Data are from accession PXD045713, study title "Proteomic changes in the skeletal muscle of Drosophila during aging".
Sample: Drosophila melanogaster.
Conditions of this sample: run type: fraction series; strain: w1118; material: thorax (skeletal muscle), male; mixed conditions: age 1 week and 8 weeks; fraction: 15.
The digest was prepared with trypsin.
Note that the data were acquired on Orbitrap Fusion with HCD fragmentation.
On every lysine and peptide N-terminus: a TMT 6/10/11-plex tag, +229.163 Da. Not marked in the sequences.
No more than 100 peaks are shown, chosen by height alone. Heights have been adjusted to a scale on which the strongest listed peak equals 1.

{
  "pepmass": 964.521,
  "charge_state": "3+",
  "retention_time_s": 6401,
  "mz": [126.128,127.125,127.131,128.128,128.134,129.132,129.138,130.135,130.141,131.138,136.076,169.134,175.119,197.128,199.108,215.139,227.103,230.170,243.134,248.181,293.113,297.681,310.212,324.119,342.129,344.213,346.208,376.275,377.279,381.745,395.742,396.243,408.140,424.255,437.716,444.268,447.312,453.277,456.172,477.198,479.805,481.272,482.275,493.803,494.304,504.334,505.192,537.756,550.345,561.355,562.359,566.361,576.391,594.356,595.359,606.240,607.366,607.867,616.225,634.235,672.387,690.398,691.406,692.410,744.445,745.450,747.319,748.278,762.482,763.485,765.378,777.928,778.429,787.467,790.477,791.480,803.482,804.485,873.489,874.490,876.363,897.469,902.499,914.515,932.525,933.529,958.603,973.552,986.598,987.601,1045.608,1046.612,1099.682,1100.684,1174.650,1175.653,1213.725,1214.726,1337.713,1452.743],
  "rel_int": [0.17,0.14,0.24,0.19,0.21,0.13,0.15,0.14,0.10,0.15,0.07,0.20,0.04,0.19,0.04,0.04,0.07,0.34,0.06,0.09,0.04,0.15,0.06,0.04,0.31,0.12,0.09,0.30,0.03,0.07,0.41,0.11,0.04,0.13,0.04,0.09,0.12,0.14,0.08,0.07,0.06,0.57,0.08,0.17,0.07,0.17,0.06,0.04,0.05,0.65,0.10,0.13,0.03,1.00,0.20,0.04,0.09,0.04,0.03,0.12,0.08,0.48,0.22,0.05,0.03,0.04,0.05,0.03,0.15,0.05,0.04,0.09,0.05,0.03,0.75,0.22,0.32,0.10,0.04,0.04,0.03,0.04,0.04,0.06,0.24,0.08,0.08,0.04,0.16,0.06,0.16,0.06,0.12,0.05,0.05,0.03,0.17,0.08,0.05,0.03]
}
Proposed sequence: NHLPVPVINPEDYELEIEGGAK, 99%
Intensity explained: 93%
Cleavages seen: 20 of 21
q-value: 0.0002
Measured neutral mass: 2890.541 Da
Residues the ladder does not order: P10-E11
Peak assignments: 126.13 reporter ion, 127.13 reporter ion, 127.13 reporter ion, 128.13 reporter ion, 128.13 reporter ion, 129.13 reporter ion, 129.14 reporter ion, 130.14 reporter ion, 130.14 reporter ion, 131.14 reporter ion, 136.08 imm Y, 169.13 int(PV-CO), 197.13 int(PV), 199.11 int(PE-CO), 215.14 int(EL-CO), 227.10 int(PE), 230.17 tag ion, 243.13 int(EL), 293.11 int(YE), 297.68 b3++, 310.21 int(LPV), 324.12 int(PED-H2O), 342.13 int(PED), 344.21 b1, 346.21 b4++, 376.28 y1, 377.28 y1 M+1, 395.74 b5++, 396.24 b5++ M+1, 408.14 int(EDY), 424.26 int(PVIN), 444.27 b6++, 447.31 y2, 453.28 a2, 456.17 int(NPED), 481.27 b2, 482.28 b2 M+1, 493.80 b7++, 494.30 b7++ M+1, 504.33 y3, 505.19 int(PEDY), 550.35 b8++, 561.36 y4, 562.36 y4 M+1, 566.36 a3, 594.36 b3, 595.36 b3 M+1, 607.37 b9++, 607.87 b9++ M+1, 634.24 int(PEDYE), 672.39 y5-H2O, 690.40 y5, 691.41 y5 M+1, 692.41 y5 M+2, 747.32 int(PEDYEL), 762.48 a5, 763.49 a5 M+1, 777.93 b12++, 778.43 b12++ M+1, 790.48 b5, 791.48 b5 M+1, 803.48 y6, 804.49 y6 M+1, 914.52 y7-H2O, 932.53 y7, 933.53 y7 M+1, 958.60 a7, 986.60 b7, 987.60 b7 M+1, 1045.61 y8, 1046.61 y8 M+1, 1099.68 b8, 1100.68 b8 M+1, 1174.65 y9, 1175.65 y9 M+1, 1213.73 b9, 1214.73 b9 M+1, 1337.71 y10, 1452.74 y11